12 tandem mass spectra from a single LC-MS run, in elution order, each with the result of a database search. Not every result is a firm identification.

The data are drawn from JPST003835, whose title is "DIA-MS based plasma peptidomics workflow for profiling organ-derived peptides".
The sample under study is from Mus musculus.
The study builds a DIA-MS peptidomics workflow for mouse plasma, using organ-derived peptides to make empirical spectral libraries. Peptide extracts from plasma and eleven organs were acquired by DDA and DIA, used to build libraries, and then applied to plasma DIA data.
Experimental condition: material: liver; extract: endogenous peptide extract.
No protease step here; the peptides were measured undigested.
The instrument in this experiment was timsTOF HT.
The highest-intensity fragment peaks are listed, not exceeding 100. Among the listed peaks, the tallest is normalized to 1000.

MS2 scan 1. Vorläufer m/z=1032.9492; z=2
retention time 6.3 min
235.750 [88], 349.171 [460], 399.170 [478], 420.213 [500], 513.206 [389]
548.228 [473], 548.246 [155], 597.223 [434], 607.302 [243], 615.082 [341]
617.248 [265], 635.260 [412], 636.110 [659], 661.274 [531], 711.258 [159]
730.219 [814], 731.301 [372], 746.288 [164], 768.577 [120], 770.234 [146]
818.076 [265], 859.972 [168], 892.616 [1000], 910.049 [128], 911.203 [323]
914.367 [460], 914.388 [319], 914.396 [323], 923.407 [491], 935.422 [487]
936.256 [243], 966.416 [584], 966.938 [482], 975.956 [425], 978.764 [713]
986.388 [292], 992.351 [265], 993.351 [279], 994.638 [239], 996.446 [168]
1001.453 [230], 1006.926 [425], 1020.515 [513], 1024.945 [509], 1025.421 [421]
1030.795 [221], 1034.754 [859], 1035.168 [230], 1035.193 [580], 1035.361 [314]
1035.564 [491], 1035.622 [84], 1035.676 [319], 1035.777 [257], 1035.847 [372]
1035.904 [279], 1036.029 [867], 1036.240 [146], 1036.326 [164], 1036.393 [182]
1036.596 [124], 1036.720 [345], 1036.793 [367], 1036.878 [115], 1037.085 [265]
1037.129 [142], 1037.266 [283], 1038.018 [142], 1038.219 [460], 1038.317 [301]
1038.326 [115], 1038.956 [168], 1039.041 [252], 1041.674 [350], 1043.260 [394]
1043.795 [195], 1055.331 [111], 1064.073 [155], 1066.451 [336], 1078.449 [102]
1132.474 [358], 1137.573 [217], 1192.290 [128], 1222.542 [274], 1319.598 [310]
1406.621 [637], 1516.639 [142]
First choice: GETENQSPASEEEKEAKSD
Confidence: fairly high, 90%
Intensity explained: 14%
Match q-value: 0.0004
Residues the ladder does not order: G1-Q6, S10-E11, E12-K14, K17-S18
Fragment annotation: y13 (1406.621), b18^2+ (966.416), y4 (420.213), y8 (935.422), y3 (349.171), b17-NH3^2+ (914.396), b9 (914.388), y12 (1319.598), y11 (1222.542), b7 (746.288), b14 (1516.639)

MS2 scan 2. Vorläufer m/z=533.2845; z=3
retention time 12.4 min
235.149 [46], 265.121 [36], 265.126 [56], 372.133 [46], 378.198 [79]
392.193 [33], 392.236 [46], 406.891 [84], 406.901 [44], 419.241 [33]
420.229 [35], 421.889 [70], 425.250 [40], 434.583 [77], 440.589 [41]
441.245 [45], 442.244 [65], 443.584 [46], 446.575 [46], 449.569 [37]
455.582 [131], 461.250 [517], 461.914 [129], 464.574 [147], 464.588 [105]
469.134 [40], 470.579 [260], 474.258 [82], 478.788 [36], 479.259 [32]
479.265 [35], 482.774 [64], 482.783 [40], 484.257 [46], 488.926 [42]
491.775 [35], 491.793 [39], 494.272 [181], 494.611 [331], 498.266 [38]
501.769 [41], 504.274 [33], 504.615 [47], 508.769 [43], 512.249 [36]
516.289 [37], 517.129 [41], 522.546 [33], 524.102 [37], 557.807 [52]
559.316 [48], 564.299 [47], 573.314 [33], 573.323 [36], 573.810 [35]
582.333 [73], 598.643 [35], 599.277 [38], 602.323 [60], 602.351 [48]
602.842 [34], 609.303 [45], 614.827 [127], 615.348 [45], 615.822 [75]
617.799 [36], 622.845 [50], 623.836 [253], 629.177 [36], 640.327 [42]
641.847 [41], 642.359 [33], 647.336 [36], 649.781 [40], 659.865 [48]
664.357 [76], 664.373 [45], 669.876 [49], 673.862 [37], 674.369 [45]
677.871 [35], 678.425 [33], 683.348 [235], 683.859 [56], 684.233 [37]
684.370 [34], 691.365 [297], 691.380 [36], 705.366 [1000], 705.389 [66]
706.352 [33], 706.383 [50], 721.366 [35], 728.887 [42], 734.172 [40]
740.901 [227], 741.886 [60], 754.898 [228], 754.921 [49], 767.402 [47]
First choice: RTPEDRKVYTYVA
Confidence: high, 99%
Intensity explained: 26%
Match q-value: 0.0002
Residues the ladder does not order: T2-E4
Fragment annotation: b11^2+ (705.366), b10^2+ (623.836), b12^2+ (754.898), b10-H2O^2+ (614.827), b6^2+ (378.198), b7^2+ (442.244), b8-H2O^2+ (482.774), y9^2+ (557.807), b9-H2O^2+ (564.299), b4 (484.257), b5 (599.277), b8^2+ (491.775), y12^2+ (721.366), b9^2+ (573.314)

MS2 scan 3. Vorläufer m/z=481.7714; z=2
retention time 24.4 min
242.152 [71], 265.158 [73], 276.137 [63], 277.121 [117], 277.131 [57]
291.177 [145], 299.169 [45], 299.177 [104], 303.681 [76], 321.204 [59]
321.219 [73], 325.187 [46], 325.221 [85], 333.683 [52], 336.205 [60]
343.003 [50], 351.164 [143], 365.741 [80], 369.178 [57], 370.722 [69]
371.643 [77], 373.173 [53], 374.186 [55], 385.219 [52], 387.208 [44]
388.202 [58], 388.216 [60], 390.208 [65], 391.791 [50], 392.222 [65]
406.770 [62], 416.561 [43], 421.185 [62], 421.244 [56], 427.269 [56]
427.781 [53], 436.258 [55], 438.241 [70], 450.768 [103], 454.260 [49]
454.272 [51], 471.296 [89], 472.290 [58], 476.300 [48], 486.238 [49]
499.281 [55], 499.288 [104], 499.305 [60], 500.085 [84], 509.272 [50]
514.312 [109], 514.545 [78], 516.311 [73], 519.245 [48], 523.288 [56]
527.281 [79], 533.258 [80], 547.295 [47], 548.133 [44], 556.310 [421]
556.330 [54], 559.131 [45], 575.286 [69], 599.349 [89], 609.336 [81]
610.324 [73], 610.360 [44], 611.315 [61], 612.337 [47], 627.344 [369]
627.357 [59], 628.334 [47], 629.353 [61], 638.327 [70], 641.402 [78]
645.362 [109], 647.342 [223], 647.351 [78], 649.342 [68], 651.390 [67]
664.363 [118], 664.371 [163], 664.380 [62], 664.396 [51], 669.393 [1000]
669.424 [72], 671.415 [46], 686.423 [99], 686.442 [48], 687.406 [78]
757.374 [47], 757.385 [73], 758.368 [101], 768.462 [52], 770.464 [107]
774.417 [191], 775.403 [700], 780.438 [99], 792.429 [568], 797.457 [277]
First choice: GIQKELQF
Confidence: high, 99%
Intensity explained: 42%
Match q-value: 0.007
Residues the ladder does not order: G1-I2
Fragment annotation: b6 (669.393), y6-NH3 (775.403), y6 (792.429), b5 (556.310), b7 (797.457), y5-NH3 (647.342), y6-H2O (774.417), y5 (664.363), y2-NH3 (277.121), internal-IQKE (499.288), b7-NH3 (780.438), a6 (641.402), b6-H2O (651.390), y3-NH3 (390.208), y6-NH3^2+ (388.202), b4 (427.269), y4-NH3 (519.245), b3 (299.169)

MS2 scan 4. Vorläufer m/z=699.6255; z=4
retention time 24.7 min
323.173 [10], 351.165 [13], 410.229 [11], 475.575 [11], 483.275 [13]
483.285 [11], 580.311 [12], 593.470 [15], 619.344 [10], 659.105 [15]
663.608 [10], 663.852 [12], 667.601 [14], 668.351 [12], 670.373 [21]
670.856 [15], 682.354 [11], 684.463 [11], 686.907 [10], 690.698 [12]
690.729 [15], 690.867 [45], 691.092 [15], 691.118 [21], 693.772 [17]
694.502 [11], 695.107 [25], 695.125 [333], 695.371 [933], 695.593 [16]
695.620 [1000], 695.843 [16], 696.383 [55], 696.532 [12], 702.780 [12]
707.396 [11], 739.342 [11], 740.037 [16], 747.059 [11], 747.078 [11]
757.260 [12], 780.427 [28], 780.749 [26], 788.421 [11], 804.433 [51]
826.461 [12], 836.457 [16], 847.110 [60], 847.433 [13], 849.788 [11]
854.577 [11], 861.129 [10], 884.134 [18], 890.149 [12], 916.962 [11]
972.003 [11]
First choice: QKEATTEQQLRELFEKQKFKSAQ
Confidence: low, 60%
Fragment annotation: parent-NH3^4+ isotope (695.620), parent-NH3^4+ (695.371), parent-H2O^4+ (695.125), y21^3+ (847.110), y19^3+ (780.427), y7 (836.457), y5 (580.311), b19^3+ (788.421), b16-NH3^2+ (972.003), y7-NH3^2+ (410.229)

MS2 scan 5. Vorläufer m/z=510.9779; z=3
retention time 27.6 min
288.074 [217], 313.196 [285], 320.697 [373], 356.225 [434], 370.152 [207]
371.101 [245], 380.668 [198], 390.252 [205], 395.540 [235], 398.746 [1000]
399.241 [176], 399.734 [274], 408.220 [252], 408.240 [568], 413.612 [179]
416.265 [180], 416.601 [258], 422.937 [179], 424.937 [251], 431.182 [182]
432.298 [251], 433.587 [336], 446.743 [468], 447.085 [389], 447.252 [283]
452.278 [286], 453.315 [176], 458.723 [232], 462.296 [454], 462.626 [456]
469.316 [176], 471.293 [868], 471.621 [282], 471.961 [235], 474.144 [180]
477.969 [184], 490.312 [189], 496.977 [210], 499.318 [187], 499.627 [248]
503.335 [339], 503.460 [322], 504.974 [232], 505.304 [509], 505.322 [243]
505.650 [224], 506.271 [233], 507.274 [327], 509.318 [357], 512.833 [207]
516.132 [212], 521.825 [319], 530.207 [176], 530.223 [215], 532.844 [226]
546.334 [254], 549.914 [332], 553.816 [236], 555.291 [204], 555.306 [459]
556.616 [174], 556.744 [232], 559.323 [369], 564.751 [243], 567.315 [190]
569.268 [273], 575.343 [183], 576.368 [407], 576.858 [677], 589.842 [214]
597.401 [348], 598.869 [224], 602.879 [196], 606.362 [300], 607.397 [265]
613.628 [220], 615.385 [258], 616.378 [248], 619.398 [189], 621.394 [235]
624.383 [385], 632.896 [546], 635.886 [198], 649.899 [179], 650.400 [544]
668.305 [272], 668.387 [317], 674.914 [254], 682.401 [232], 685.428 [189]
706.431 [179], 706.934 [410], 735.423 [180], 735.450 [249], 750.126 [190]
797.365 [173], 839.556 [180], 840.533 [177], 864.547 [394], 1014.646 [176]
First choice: HAKAFLKNLKLFT
Confidence: high, 99%
Intensity explained: 18%
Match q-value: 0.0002
Residues the ladder does not order: H1-A4, L9-L11
Fragment annotation: b7^2+ (398.746), b4 (408.240), b11^2+ (632.896), parent-NH3^3+ (505.304), b5 (555.306), b11-NH3^2+ (624.383), b6 (668.387), b8-NH3^2+ (447.252), y6 (735.450), y5 (621.394), parent-H2O^3+ (504.974), y4-H2O (490.312), b12^2+ (706.431)

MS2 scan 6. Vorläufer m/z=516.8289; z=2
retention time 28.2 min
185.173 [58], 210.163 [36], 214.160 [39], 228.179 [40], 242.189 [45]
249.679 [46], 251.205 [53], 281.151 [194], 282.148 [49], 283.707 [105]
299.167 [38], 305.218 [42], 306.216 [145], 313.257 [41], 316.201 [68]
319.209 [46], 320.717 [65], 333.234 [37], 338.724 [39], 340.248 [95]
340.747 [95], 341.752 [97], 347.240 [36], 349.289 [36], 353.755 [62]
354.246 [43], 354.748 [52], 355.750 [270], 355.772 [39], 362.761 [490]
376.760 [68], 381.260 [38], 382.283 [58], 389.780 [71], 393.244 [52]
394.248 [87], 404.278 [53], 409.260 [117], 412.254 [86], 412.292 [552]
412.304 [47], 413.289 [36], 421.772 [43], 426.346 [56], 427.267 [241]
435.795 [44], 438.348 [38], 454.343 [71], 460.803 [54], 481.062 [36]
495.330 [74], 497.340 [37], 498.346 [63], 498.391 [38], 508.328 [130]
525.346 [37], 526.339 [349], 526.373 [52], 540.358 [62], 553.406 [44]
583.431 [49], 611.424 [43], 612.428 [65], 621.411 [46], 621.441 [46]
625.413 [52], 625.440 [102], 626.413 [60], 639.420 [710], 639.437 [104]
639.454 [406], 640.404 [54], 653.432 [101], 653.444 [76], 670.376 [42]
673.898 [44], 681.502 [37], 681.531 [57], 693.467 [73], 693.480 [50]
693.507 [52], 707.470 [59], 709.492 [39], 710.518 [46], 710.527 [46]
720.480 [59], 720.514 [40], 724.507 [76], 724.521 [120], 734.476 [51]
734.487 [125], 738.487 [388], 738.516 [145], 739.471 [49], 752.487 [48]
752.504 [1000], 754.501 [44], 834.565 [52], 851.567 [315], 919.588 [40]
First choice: (+42.01)-AGKKVLIVY
Confidence: high, 99%
Intensity explained: 36%
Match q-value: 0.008
Residues the ladder does not order: G2-K3
Fragment annotation: b7 (752.504), b6 (639.420), b5 (526.339), b8 (851.567), b4 (427.267), y2 (281.151), b5-H2O (508.328), b7-H2O (734.487), b4-H2O (409.260), a7 (724.507), internal-KVLI (454.343), b7^2+ (376.760), y6 (734.476), b3-NH3 (282.148), b6-H2O (621.411), a6 (611.424), y8 (919.588), b3 (299.167), internal-GKKV (413.289)

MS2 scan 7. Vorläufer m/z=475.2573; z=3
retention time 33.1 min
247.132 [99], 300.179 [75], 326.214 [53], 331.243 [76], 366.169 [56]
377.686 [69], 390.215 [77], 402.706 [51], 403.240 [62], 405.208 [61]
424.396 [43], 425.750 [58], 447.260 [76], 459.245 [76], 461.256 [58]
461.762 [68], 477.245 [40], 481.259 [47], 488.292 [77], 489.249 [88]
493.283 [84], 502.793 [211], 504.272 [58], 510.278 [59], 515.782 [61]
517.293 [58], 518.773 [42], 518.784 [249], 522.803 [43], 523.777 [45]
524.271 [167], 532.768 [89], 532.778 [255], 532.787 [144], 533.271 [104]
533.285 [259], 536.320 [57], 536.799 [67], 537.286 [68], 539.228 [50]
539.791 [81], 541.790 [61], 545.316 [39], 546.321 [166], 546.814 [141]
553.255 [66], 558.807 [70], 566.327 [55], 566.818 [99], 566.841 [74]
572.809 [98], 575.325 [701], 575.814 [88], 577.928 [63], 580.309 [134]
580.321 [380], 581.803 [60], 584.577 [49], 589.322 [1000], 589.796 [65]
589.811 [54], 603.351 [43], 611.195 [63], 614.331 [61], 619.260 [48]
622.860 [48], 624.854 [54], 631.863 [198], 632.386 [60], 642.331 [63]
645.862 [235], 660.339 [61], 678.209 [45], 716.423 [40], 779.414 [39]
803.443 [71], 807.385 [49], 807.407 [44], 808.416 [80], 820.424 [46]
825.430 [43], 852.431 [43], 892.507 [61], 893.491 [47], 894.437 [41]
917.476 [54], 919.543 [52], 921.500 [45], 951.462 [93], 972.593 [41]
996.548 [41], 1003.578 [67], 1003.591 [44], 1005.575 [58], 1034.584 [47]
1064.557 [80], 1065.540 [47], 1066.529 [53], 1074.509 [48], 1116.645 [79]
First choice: SSGSRKGFLSGLLD
Confidence: fairly high, 90%
Intensity explained: 25%
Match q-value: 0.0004
Residues the ladder does not order: S1-G7, S10-G11
Fragment annotation: b12^2+ (589.322), b11^2+ (532.778), b13^2+ (645.862), b11-NH3^2+ (524.271), b12-H2O^2+ (580.309), y2 (247.132), b11 (1064.557), y8-H2O (803.443), b7-H2O (642.331), b7 (660.339), y5 (504.272), b11-H2O^2+ (523.777), b8 (807.407), a8 (779.414)

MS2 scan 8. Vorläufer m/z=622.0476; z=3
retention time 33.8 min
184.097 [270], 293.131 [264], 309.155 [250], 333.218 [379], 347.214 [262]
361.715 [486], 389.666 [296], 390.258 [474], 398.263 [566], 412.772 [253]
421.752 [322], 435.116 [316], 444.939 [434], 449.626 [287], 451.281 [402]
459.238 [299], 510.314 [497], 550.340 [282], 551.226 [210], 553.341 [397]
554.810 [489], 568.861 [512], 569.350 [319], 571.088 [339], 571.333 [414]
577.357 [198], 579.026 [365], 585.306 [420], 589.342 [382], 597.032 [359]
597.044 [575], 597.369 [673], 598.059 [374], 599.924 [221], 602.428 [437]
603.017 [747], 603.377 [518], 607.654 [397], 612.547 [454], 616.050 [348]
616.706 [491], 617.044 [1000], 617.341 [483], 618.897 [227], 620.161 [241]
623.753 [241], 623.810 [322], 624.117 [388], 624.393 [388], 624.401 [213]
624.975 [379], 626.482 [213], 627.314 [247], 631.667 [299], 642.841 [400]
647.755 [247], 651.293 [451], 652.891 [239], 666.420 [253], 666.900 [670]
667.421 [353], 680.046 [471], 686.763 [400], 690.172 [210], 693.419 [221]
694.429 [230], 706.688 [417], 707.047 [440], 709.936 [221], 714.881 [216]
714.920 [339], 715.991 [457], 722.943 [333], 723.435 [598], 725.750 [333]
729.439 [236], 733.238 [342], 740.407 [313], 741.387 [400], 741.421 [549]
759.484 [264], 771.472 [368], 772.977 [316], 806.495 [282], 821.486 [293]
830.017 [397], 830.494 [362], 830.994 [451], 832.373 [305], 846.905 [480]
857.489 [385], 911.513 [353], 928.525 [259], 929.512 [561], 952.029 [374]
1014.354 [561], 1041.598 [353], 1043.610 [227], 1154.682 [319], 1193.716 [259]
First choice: NGRRIILLAEGRLVNLG
Confidence: fairly high, 90%
Intensity explained: 14%
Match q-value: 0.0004
Residues the ladder does not order: N1-I5, E10-G11, R12-G17
Fragment annotation: b5 (597.369), b12-NH3^2+ (666.900), b13-NH3^2+ (723.435), y8 (857.489), y10 (1041.598), parent-H2O^3+ (616.050), b13-H2O^2+ (722.943), y11 (1154.682), b14-NH3^2+ (772.977), b7-NH3 (806.495), b6-NH3^2+ (347.214), y9 (928.525), b11 (1193.716), b6-NH3 (693.419)

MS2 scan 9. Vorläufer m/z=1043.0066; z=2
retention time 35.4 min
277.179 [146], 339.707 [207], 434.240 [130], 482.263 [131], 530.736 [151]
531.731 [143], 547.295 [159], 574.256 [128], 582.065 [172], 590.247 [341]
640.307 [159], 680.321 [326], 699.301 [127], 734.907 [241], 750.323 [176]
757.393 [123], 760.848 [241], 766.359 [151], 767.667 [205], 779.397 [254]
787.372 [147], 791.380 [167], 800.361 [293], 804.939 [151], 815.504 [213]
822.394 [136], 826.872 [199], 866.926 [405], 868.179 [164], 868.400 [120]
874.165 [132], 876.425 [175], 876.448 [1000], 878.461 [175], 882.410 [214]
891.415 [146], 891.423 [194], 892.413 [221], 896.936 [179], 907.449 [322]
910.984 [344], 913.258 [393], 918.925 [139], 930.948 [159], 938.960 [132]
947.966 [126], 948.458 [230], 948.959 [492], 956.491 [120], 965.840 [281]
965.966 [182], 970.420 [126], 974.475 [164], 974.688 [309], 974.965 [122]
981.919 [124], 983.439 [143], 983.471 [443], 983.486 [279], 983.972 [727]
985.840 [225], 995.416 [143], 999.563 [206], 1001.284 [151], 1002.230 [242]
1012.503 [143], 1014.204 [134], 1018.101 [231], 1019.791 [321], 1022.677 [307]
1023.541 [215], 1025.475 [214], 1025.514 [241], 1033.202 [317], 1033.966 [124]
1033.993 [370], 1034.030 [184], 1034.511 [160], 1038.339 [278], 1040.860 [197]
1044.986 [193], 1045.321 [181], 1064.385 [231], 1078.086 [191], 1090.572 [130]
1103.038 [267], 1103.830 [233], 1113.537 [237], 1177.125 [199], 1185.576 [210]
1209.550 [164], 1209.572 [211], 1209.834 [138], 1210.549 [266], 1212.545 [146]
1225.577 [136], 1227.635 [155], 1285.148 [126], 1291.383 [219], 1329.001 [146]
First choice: SNRSGM(+15.99)TTGSTLPVDGGFLAT
Confidence: fairly high, 90%
Intensity explained: 24%
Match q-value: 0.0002
Residues the ladder does not order: S1-T7, T8-S10, T11-L12, G16-F18
Fragment annotation: y9 (876.448), b20^2+ isotope (983.972), b20^2+ (983.471), parent-H2O^2+ (1033.993), y7 (680.321), y8 (779.397), b15^2+ (760.848), b18-H2O^2+ (882.410), b7 (750.323), b20-H2O^2+ (974.475), b12 (1209.550), y6-H2O (547.295), b8-CH4SO (787.372), b18^2+ (891.415), b10 (995.416), b19-H2O^2+ (938.960), y11 (1090.572), b19^2+ (947.966), b20-NH3^2+ (974.965)

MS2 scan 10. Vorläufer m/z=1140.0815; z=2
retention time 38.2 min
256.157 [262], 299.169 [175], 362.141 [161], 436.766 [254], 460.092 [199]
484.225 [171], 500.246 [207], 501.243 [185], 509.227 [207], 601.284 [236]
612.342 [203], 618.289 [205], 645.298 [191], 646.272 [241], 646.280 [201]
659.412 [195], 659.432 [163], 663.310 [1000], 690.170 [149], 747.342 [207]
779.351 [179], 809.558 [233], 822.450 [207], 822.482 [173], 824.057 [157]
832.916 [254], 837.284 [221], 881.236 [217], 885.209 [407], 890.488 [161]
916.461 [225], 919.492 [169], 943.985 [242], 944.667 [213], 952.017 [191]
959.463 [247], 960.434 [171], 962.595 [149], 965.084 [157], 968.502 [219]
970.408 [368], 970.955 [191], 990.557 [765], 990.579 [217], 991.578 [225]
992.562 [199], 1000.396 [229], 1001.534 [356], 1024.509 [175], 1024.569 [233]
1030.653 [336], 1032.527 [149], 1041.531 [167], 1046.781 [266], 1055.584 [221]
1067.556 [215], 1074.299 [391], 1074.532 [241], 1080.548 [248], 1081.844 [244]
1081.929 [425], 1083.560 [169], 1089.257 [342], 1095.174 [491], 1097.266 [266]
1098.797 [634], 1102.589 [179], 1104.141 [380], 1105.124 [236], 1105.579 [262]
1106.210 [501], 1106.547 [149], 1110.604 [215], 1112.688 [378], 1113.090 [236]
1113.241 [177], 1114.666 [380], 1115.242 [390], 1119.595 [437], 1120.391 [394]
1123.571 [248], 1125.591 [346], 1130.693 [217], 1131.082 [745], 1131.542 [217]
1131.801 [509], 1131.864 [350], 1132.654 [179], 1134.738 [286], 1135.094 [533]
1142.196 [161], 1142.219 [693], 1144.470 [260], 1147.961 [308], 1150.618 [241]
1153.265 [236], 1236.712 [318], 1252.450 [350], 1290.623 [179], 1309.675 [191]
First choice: NTGLGGYPEALTDPAYKGQILT
Confidence: fairly high, 90%
Intensity explained: 16%
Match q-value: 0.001
Residues the ladder does not order: N1-T2, G3-G6, P8-A10, L11-T12, P14-A15, K17-L21
Fragment annotation: b7 (663.310), y9 (990.557), parent-H2O^2+ (1131.082), y10 (1105.579), b21^2+ (1080.548), y21-NH3^2+ (1074.532), b6 (500.246), b7-NH3 (646.280), y6 (659.412), b7-H2O (645.298), y7 (822.482), b10 (960.434), y20^2+ (1032.527)

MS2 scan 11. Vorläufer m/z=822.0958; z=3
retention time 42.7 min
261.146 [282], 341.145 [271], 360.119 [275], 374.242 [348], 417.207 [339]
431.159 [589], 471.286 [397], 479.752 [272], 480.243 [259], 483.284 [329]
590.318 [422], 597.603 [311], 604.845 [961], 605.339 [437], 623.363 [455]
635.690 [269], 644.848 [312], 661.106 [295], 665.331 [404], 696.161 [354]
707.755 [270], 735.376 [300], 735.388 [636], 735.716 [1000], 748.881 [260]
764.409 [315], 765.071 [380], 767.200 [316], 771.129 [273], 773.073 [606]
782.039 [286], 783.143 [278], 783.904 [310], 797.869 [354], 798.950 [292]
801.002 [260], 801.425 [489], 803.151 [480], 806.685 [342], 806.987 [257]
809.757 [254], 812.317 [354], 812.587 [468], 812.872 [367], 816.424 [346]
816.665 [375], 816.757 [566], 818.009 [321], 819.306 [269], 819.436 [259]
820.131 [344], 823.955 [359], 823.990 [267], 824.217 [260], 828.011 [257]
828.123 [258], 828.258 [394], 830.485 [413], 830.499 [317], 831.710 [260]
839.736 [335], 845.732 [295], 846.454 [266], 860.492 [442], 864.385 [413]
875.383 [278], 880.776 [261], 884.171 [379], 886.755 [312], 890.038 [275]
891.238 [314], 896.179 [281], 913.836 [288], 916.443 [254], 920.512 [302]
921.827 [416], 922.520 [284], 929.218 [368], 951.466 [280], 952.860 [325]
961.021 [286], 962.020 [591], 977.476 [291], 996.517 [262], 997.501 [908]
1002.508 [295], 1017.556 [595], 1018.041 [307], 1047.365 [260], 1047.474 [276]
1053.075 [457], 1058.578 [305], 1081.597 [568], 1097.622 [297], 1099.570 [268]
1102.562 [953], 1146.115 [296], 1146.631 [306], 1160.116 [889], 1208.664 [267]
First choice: (+42.01)-MEGALAERVGAEPFHRVTPLLE
Confidence: fairly high, 90%
Intensity explained: 22%
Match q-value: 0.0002
Residues the ladder does not order: A6-E12, P13-T18, P19-L20, L21-E22
Fragment annotation: y10^2+ (604.845), b20^2+ (1102.562), b18^2+ (997.501), y18^2+ (1017.556), b4 (431.159), y20^2+ (1081.597), parent-NH3^3+ isotope (816.757), y19^2+ (1053.075), y4 (471.286), parent-NH3^3+ (816.424), y21^3+ (764.409), y21^2+ (1146.115), y17^2+ (961.021), y2 (261.146), b3 (360.119), y10 (1208.664)

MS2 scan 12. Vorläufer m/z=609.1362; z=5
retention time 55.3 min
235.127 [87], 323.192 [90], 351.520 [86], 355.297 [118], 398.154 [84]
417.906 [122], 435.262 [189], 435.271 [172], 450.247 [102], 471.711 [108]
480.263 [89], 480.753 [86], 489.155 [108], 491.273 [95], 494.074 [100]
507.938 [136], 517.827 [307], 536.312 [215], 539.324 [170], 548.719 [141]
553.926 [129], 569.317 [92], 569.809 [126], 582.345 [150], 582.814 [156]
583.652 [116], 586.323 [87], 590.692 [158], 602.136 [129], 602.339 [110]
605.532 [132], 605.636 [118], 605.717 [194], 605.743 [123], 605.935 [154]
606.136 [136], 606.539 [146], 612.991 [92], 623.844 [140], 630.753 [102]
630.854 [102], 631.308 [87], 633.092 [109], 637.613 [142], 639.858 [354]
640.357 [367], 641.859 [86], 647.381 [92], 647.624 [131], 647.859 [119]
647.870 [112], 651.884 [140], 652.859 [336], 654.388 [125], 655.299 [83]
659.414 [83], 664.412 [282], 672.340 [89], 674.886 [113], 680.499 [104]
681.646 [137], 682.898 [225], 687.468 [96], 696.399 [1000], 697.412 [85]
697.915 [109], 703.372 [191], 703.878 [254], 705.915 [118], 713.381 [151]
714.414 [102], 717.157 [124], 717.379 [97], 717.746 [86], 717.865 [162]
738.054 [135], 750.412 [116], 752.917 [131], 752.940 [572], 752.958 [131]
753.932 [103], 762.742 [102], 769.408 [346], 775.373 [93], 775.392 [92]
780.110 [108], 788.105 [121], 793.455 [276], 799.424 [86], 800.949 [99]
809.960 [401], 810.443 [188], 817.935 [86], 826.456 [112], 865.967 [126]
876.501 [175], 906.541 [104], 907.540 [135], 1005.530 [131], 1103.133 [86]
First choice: (+42.01)-MEHSKQIRILLLNEMEKLEKTLFR
Confidence: high, 99%
Intensity explained: 41%
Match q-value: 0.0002
Residues the ladder does not order: M1-E2, H3-K5, Q6-R8, L22-R24
Fragment annotation: b11^2+ (696.399), b12^2+ (752.940), b13^2+ (809.960), b10^2+ isotope (640.357), b10^2+ (639.858), y12^2+ (769.408), y8^2+ (517.827), y5 (664.412), y6 (793.455), y11-NH3^2+ (703.878), y4 (536.312), y11-H2O^2+ (703.372), y3 (435.271), y9^2+ (582.345), y22^5+ (548.719), parent-H2O^5+ (605.532), b14-NH3^2+ (865.967), parent-NH3^5+ (605.743), y10^2+ (647.859), b18^3+ (750.412), y7 (906.541), b10-H2O^2+ (630.854), b13-H2O^2+ (800.949), y5-NH3 (647.381), b8^3+ (351.520), b5 (655.299)